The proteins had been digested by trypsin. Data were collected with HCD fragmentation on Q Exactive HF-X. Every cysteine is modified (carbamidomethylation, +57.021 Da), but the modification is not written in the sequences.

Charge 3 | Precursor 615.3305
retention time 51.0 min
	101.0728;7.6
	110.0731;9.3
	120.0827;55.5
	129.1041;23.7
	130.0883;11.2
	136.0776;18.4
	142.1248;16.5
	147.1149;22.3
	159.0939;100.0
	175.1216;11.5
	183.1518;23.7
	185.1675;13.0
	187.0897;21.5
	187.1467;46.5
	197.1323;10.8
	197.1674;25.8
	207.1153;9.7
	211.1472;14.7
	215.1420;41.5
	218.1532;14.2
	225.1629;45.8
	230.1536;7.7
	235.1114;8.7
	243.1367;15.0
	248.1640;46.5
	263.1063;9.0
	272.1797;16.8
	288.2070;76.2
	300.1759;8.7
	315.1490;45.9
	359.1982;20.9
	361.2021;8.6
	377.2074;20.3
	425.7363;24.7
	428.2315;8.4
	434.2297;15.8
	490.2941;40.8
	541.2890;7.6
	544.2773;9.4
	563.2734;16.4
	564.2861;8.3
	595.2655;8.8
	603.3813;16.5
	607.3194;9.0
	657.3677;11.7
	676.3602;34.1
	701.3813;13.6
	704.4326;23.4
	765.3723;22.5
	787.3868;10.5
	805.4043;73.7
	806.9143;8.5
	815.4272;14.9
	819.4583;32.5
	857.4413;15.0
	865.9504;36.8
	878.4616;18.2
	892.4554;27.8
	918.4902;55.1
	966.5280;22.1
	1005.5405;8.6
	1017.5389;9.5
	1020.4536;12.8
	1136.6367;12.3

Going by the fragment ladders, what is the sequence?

The neutral mass calculated from the precursor m/z 615.3305 and charge 3+ is 1842.970 Da.

Reading the y ions from the C-terminus, with water plus a proton (19.018) as the start:
y1 147.1149: +128.0971 = K
y2 248.1640: +101.0491 = T
y3 377.2074: +129.0434 = E
y4 490.2941: +113.0867 = L/I
y5 603.3813: +113.0872 = L/I
y6 704.4326: +101.0513 = T
y7 819.4583: +115.0257 = D
y8 966.5280: +147.0697 = F
y10 1136.6367: +170.1087 = perhaps A + V, or G + L/I (order unknown)
Remaining mass between the last y ion and MH+: 707.34 = residues left unassigned

b series | from N-terminus | start H+ (1.007):
b2 215.1420: +214.1347 = perhaps L/I + T (order unknown)
b(n) 765.3723: +550.2303 = residues left unassigned
b(n) 878.4616: +113.0893 = L/I

Given the precursor mass, the b ion at 215.1420 and the y ion at 1136.6367 break bonds that are 493.21 apart: residues left unassigned
Given the precursor mass, the b ion at 765.3723 and the y ion at 1136.6367 break bonds that are 57.02 apart: G

Reading, N- to C-terminus: {214.1347}{493.21}GLFDTLLETK (unresolved stretches are given as masses). Any L could be I.

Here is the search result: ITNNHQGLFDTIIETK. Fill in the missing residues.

214.1347 = IT (calculated 214.132)
493.21 = NNHQ (calculated 493.203)
The peptide's calculated mass is 1842.948 Da.

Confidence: confident, 99%
Peak identities: 101.0728: immonium Q, 110.0731: immonium H, 120.0827: immonium F, 129.1041: y1-H2O, 130.0883: y1-NH3, 147.1149: y1, 187.1467: a2, 197.1323: b2-H2O, 215.1420: b2, 230.1536: y2-H2O, 248.1640: y2, 359.1982: y3-H2O, 377.2074: y3, 490.2941: y4, 603.3813: y5, 701.3813: y12 2+, 704.4326: y6, 765.3723: b7, 806.9143: y14-NH3 2+, 815.4272: y14 2+, 819.4583: y7, 857.4413: y15-NH3 2+, 865.9504: y15 2+, 878.4616: b8, 966.5280: y8, 1136.6367: y10